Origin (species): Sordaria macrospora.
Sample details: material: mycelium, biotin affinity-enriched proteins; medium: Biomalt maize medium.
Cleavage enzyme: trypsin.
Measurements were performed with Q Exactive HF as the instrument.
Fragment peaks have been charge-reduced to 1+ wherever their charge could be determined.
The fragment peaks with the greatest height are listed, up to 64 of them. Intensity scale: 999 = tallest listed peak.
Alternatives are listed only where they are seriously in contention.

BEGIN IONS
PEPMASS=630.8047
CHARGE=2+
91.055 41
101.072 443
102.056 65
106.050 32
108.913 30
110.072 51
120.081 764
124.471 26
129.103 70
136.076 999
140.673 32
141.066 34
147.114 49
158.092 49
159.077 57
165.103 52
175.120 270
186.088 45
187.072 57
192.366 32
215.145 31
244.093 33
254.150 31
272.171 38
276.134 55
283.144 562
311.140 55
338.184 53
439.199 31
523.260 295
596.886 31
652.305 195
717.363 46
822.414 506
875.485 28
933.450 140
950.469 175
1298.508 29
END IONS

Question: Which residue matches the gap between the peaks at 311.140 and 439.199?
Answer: Gap of 128.059 observed, consistent with residue mass 128.059 for glutamine (Q).

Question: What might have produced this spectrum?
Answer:
#1 YFQGLEGQYR: 99%

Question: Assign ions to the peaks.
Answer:
ion	m/z
imm Q	101.072
imm E	102.056
imm F	120.081
imm Y	136.076
y1-NH3	158.092
EG-CO internal	159.077
y1	175.120
QG internal	186.088
EG internal	187.072
FQ internal	276.134
a2	283.144
b2	311.140
y2	338.184
b3	439.199
y4	523.260
y5	652.305
y7	822.414
y8-NH3	933.450
y8	950.469

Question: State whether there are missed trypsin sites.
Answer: Count: 0.